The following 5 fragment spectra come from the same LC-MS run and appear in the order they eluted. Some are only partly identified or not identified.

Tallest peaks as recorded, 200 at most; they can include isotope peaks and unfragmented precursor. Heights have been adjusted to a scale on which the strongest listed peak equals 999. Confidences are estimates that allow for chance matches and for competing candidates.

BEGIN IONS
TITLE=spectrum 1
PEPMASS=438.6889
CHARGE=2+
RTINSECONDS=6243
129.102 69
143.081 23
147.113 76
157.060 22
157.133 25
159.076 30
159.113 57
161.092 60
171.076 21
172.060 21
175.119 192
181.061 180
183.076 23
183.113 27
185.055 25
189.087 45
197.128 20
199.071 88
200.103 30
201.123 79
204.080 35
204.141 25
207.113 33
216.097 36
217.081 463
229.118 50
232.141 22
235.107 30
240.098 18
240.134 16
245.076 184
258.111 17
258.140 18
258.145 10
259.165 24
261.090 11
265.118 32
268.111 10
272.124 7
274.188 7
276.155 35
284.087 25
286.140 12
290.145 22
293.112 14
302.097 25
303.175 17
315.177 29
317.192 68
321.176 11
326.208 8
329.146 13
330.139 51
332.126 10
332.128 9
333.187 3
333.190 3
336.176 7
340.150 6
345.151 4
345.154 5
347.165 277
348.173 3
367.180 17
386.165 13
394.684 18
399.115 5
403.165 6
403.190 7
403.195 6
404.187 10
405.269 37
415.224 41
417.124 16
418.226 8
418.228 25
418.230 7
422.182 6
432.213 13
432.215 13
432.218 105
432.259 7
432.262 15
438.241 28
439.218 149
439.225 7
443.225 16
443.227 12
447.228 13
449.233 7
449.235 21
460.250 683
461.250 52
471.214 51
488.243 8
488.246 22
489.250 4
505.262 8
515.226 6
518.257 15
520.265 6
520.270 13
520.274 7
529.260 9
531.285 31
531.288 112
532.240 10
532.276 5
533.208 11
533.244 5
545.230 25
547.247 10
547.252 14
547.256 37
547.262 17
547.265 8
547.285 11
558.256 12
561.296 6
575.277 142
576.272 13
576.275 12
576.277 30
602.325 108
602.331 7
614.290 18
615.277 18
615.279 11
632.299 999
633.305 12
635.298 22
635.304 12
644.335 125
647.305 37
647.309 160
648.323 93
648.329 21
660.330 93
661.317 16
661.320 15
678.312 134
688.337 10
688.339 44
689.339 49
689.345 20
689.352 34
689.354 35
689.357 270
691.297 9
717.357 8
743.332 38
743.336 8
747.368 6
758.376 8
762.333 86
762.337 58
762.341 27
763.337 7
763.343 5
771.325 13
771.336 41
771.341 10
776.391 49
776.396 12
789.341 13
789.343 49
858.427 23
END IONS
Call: DEGDLGDR
Est. probability: 99%
Bond coverage: 6 of 7
Assigned peaks: 175.119 [y1]; 201.123 [int DL-28]; 217.081 [a2]; 229.118 [int DL]; 245.076 [b2]; 284.087 [b3-18]; 286.140 [int GDL]; 290.145 [y2]; 302.097 [b3]; 330.139 [y3-17]; 347.165 [y3]; 399.115 [b4-18]; 417.124 [b4]; 443.225 [y4-17]; 460.250 [y4]; 461.250 [y4 isotope]; 558.256 [y5-17]; 575.277 [y5]; 576.275 [y5 isotope]; 576.277 [y5 isotope]; 614.290 [y6-18]; 615.277 [y6-17]; 632.299 [y6]; 633.305 [y6 isotope]; 743.332 [y7-18]

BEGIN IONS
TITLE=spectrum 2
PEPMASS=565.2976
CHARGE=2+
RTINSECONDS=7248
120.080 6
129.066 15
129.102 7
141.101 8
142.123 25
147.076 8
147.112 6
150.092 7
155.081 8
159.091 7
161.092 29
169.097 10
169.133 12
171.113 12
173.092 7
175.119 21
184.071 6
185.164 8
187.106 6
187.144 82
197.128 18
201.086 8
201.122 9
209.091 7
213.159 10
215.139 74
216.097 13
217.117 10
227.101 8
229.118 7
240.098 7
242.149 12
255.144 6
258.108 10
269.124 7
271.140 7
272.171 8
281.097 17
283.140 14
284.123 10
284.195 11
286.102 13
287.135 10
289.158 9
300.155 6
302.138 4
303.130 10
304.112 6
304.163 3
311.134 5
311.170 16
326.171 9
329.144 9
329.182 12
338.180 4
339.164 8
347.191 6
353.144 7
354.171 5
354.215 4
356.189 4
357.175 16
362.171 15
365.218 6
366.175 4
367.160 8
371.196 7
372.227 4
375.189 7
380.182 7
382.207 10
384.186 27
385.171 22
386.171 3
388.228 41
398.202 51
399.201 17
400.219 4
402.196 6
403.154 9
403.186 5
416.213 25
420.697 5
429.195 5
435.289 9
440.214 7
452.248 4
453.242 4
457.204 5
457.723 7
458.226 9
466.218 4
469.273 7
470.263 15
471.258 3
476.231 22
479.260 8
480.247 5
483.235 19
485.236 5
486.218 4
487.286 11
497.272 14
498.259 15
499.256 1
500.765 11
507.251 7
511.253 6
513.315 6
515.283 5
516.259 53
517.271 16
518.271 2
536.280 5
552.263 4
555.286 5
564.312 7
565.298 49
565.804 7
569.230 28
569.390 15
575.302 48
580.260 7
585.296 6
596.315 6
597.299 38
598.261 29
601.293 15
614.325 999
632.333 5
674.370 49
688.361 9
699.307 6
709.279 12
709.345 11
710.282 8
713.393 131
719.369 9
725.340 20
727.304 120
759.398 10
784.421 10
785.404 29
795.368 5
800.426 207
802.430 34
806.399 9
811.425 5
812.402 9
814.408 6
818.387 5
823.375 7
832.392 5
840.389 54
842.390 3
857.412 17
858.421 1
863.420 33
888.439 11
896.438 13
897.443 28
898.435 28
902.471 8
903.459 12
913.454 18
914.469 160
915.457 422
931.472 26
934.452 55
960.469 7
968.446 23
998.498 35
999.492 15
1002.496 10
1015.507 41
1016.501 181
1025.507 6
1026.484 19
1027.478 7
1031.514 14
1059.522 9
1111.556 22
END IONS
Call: ITNSVPEVNR picked at isotope +1
Est. probability: 85%
Bond coverage: 9 of 9
Assigned peaks: 169.097 [int SV-18]; 175.119 [y1]; 187.106 [int SV]; 187.144 [a2]; 197.128 [b2-18]; 201.122 [int EV-28]; 209.091 [int PE-18]; 215.139 [b2]; 216.097 [int TN]; 227.101 [int PE]; 229.118 [int EV]; 289.158 [y2]; 303.130 [int TNS]; 311.170 [b3-18]; 326.171 [int VPE]; 329.182 [b3]; 388.228 [y3]; 398.202 [b4-18]; 402.196 [int TNSV]; 416.213 [b4]; 440.214 [int PEVN]; 487.286 [a5]; 497.272 [b5-18]; 498.259 [b5-17]; 515.283 [b5]; 517.271 [y4]; 518.271 [y4 isotope]; 596.315 [y5-18]; 597.299 [y5-17]; 614.325 [y5]; 713.393 [y6]; 800.426 [y7]; 897.443 [y8-17]; 914.469 [y8]; 998.498 [y9-17]; 1015.507 [y9]

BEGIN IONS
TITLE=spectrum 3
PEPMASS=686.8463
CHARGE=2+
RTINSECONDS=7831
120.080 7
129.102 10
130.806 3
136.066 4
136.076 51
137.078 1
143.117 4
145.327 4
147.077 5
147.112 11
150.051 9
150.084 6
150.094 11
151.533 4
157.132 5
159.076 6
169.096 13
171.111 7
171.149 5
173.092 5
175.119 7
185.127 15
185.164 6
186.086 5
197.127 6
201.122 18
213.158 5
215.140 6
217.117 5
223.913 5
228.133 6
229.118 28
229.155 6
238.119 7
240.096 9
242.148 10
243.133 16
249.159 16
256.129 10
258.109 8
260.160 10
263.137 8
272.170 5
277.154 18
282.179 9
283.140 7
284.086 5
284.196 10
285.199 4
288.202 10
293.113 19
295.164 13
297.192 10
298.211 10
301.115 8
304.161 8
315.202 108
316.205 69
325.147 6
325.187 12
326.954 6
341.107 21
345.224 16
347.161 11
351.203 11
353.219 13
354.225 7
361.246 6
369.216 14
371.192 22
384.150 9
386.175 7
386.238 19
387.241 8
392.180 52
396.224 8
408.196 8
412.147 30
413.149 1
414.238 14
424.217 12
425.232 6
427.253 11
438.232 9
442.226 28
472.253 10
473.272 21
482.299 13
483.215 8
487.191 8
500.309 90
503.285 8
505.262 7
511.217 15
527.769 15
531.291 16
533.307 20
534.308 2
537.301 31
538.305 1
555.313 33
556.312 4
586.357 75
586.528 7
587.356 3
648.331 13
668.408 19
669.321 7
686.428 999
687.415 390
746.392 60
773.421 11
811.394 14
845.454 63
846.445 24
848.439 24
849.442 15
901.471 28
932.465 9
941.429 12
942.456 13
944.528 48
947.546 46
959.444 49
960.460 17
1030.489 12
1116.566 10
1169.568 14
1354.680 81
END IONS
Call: QGDGAVVC(+57.02)PGATIK
Est. probability: 99%
Bond coverage: 9 of 13
Assigned peaks: 129.102 [y1-18]; 147.112 [y1]; 186.086 [b2]; 284.086 [b3-17]; 301.115 [b3]; 341.107 [b4-17]; 361.246 [y3]; 412.147 [b5-17]; 413.149 [b5-17 isotope]; 511.217 [b6-17]; 586.357 [y6]; 587.356 [y6 isotope]; 746.392 [y7]; 845.454 [y8]; 941.429 [b10]; 944.528 [y9]

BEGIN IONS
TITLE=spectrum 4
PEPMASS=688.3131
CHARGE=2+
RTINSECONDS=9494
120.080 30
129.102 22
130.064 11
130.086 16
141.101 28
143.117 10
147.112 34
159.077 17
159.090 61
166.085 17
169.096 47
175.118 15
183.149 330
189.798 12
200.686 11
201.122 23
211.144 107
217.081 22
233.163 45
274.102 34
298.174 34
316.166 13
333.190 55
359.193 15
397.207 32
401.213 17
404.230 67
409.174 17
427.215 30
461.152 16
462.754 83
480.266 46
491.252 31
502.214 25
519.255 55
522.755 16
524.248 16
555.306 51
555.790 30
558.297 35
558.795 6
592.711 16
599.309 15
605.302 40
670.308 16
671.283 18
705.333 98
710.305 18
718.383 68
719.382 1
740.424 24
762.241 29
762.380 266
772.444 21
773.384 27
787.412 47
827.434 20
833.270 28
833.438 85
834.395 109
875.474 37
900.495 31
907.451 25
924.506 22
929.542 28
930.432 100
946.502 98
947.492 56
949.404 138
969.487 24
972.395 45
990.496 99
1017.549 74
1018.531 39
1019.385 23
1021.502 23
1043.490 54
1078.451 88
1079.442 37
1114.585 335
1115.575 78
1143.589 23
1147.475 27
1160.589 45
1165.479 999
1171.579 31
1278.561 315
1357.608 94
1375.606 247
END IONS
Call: PLSEDEWDAWK
Est. probability: 99%
Bond coverage: 9 of 10
Assigned peaks: 129.102 [y1-18]; 130.086 [y1-17]; 147.112 [y1]; 159.090 [Imm-W]; 183.149 [a2]; 201.122 [int LS]; 211.144 [b2]; 217.081 [int SE]; 298.174 [b3]; 316.166 [y2-17]; 333.190 [y2]; 404.230 [y3]; 409.174 [y6-17^2]; 427.215 [b4]; 461.152 [int SEDE]; 519.255 [y4]; 671.283 [b6]; 705.333 [y5]; 949.404 [y7]; 972.395 [b8]; 1078.451 [y8]; 1147.475 [y9-18]; 1165.479 [y9]; 1278.561 [y10]; 1375.606 [p]

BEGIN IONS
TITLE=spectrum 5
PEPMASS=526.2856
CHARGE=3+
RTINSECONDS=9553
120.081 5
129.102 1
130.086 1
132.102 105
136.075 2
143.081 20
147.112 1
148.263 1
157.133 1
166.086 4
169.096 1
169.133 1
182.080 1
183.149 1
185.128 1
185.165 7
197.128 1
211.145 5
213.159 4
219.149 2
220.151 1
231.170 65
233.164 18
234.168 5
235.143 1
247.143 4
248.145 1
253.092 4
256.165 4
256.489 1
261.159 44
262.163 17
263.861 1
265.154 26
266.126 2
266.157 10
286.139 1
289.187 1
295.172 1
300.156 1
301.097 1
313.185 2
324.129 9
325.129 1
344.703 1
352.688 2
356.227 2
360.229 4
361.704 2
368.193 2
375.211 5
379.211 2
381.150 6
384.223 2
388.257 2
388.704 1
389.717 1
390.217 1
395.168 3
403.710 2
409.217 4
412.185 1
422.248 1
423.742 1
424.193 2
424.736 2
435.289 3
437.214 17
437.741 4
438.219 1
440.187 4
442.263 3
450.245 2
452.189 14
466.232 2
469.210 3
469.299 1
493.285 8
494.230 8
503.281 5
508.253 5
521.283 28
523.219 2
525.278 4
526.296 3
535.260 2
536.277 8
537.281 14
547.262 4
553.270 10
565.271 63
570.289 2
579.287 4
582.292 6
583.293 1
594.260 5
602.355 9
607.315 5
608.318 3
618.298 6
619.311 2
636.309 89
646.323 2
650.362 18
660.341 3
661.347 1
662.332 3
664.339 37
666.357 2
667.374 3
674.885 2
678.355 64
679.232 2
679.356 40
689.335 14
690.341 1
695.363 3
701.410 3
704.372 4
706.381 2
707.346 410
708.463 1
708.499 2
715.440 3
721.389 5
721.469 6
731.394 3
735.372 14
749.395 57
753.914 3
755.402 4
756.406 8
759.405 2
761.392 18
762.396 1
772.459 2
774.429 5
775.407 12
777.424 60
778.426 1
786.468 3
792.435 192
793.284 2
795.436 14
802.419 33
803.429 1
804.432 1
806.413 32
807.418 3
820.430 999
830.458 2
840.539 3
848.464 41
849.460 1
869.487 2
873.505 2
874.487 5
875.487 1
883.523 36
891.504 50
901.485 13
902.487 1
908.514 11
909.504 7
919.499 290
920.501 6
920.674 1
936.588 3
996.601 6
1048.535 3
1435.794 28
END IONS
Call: LAAALAM(+15.99)LAVAGMSLSA
Est. probability: 80%
Assigned peaks: 157.133 [a2]; 185.128 [b2]; 256.165 [b3]; 508.253 [y5]; 547.262 [y6-18]; 565.271 [y6]; 618.298 [y7-18]; 636.309 [y7]; 735.372 [y8]; 806.413 [y9]; 807.418 [y9 isotope]; 901.485 [y10-18]; 902.487 [y10-18 isotope]; 919.499 [y10]; 920.501 [y10 isotope]; 1048.535 [y11-18]

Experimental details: Species: Schaalia odontolytica. Proteolytic enzyme: trypsin. Mass spectrometer: Orbitrap Fusion.